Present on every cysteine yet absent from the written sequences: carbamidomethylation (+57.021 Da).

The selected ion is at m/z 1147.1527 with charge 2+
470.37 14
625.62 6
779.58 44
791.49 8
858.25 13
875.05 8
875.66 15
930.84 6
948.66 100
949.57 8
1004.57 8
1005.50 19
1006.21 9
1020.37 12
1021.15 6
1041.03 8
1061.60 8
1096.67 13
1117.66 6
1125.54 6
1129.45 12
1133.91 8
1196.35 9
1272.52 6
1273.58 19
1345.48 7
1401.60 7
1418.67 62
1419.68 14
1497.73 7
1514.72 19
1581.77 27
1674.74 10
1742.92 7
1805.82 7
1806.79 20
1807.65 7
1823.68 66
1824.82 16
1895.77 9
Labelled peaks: y(4) = 470.37; y(7) +PLV = 779.58; y(9) +QL = 1020.37; y(10) +I = 1133.91; y(13) +PTS = 1418.67; y(14) +Y = 1581.77; y(14) 2+ = 791.49; y(17) +PGC = 1895.77; y(17) 2+ = 948.66; y(18) 2+ +N = 1005.50; y(19) 2+ +A = 1041.03; b(12) = 1273.58; b(13) +Q = 1401.60; b(14) +L = 1514.72; b(17) +PLV = 1823.68; b(8)-NH3 = 858.25; b(14)-NH3 = 1497.73; b(17)-H2O = 1805.82; b(17)-NH3 = 1806.79; y(8)-NH3 or b(8) = 875.66; y(13) isotope = 1419.68; b(17)-NH3 isotope = 1807.65; b(17) isotope = 1824.82
Leading candidate: LVANPGCYPTSIQLPLVPLIK, 99%
Modifications: only the fixed ones
Calculated monoisotopic mass: 2292.2916 Da
Precursor error: -0.3 ppm
Matched intensity: 79%
Cleavages seen: 10 of 20
Measured neutral mass: 2292.291 Da

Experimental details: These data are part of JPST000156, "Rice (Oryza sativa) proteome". Species of origin: Oryza sativa. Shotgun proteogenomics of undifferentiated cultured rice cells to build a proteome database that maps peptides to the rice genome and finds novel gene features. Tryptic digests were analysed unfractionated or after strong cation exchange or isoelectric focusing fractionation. Recorded for this sample: material: undifferentiated cultured cells; extract: tryptic digest. The protease used was trypsin. Data were collected on LTQ Orbitrap. The fragment scans are low resolution (about ±0.5 m/z).